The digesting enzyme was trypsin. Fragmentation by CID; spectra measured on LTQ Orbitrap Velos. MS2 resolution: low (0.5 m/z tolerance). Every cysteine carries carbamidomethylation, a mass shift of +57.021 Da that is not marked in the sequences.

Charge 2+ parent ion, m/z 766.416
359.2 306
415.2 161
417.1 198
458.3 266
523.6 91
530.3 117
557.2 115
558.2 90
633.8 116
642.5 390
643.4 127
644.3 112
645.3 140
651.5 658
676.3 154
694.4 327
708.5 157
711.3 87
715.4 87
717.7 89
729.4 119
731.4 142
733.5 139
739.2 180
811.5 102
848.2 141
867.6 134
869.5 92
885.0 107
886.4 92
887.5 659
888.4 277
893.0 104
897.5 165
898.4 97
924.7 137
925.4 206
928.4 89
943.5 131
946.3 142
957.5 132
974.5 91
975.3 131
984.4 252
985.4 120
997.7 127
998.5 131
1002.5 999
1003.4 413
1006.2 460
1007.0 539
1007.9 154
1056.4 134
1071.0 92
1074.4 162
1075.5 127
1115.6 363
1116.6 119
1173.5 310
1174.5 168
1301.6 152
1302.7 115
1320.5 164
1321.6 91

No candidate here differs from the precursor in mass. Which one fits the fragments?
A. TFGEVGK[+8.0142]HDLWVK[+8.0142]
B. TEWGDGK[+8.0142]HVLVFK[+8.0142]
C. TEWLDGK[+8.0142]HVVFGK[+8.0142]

Choice C (TEWLDGK[+8.0142]HVVFGK[+8.0142]). Compare the matched b and y ions: 3 for A, 8 for B and 18 for C.

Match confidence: almost certain
Fragment ions: 359.2 is y3, 417.1 is b3, 458.3 is y4, 530.3 is b4, 557.2 is y5, 642.5 is y11-H2O(2+), 645.3 is b5, 651.5 is y11(2+), 694.4 is y6, 887.5 is y8, 888.4 is y8 iso1, 975.3 is b8, 1002.5 is y9, 1003.4 is y9 iso1, 1056.4 is b9-H2O, 1074.4 is b9, 1075.5 is b9 iso1, 1115.6 is y10, 1116.6 is y10 iso1, 1173.5 is b10, 1174.5 is b10 iso1, 1301.6 is y11, 1302.7 is y11 iso1, 1320.5 is b11, 1321.6 is b11 iso1